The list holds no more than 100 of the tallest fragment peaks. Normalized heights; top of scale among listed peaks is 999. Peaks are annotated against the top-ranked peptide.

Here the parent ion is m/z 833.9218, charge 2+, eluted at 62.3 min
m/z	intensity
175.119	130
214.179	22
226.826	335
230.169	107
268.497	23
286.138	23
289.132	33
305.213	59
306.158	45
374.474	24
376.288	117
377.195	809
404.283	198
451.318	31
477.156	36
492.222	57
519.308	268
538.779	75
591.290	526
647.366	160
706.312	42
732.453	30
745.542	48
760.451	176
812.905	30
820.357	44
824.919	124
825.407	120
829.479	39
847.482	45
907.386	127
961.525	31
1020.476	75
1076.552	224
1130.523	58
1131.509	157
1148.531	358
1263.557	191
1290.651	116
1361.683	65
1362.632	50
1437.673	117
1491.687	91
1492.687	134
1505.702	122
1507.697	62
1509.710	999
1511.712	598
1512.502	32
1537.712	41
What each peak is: 175.119 is y1, 306.158 is y2, 377.195 is y3, 492.222 is y4, 591.290 is y5, 706.312 is y6, 820.357 is y7, 907.386 is y8, 1020.476 is y9, 1148.531 is y10, 1263.557 is y11, 404.283 is b1, 519.308 is b2, 647.366 is b3, 760.451 is b4, 847.482 is b5, 961.525 is b6, 1076.552 is b7, 1290.651 is b9, 1361.683 is b10, 289.132 is y2-NH3, 1130.523 is y10-H2O, 1131.509 is y10-NH3, 829.479 is b5-H2O, 376.288 is a1, 732.453 is a4, 824.919 is parent-H2O(2+), 825.407 is parent-NH3(2+), 286.138 is internal VN[Deamidated]A, 305.213 is intact tag
ID: [TMTpro]-VDQLSNDVN[Deamidated]AMR, probability 99%
Calculated monoisotopic mass: 1665.8317 Da; Mass error: -1.6 ppm; Share of listed intensity explained: 60%; Observed mass: 1665.829 Da

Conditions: The digest was prepared with trypsin. The instrument in this experiment was Orbitrap Fusion Lumos.